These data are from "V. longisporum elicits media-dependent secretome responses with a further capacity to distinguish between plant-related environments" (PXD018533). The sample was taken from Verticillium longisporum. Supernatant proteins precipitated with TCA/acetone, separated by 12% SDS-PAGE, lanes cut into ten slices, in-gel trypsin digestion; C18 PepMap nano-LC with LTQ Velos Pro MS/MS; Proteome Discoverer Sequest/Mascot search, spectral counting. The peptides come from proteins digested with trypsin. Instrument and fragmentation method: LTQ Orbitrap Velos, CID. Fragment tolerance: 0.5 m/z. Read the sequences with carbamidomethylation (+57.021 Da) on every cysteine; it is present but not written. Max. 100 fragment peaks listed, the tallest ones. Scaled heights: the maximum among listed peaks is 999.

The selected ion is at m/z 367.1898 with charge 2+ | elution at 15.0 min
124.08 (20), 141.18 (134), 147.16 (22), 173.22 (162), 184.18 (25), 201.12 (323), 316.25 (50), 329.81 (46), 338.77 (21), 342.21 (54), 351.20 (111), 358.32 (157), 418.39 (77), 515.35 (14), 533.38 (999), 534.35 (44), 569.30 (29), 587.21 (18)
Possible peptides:
#1 EAESGLK: 0.65
#2 SLDAAEK: 0.10
#3 anything else: 0.25
Observed mass: 732.365 Da
Explained peaks (best match): y_5 (533.38), b_2 (201.12), a_2 (173.22), p-H2O^2 (358.32), y_5 M+1 (534.35), b_6-H2O (569.30), b_2-NH3 (184.18), y_1 (147.16), y_5-H2O (515.35)